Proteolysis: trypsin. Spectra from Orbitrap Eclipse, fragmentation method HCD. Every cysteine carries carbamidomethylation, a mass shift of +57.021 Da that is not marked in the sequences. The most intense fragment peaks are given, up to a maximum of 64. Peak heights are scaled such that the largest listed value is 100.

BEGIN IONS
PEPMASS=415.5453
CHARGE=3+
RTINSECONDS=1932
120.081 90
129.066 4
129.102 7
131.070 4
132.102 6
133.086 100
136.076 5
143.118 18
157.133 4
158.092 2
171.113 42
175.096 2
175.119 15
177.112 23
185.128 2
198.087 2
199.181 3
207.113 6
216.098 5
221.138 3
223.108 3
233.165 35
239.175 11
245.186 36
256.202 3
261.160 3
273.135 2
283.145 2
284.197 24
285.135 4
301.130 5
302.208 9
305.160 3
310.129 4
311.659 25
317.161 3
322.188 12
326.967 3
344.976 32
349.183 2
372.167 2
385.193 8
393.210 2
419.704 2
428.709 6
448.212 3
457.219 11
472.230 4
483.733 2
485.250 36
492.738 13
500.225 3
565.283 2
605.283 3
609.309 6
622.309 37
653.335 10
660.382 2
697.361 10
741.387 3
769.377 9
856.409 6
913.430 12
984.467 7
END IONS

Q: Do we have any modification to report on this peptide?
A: None to report.

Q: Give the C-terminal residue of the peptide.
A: That is arginine (R).

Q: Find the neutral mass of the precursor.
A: 1243.614 Da = 3 × (m/z − 1.00728).

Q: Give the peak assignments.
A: 120.081 [immonium F], 129.066 [internal AG], 136.076 [immonium Y], 157.133 [internal IA-CO], 158.092 [y1-NH3], 175.119 [y1], 185.128 [internal IA], 198.087 [internal AGS-H2O], 216.098 [internal AGS], 233.165 [a2], 261.160 [b2], 273.135 [internal HY-CO], 285.135 [internal FH], 301.130 [internal HY], 305.160 [y2-NH3], 311.659 [y4++], 322.188 [y2], 372.167 [internal SFH], 385.193 [y5++], 419.704 [y6-H2O++], 428.709 [y6++], 448.212 [y7-H2O++], 457.219 [y7++], 483.733 [y8-H2O++], 485.250 [y3], 492.738 [y8++], 605.283 [y4-NH3], 622.309 [y4], 769.377 [y5], 856.409 [y6], 913.430 [y7], 984.467 [y8]

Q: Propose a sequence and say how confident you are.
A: FIAGSFHYFR
Reliability: confident, 99%

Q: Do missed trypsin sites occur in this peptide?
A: Zero missed sites.

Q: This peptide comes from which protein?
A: Beta-galactosidase (Ect3, Q9VGE7), residues 42 to 51.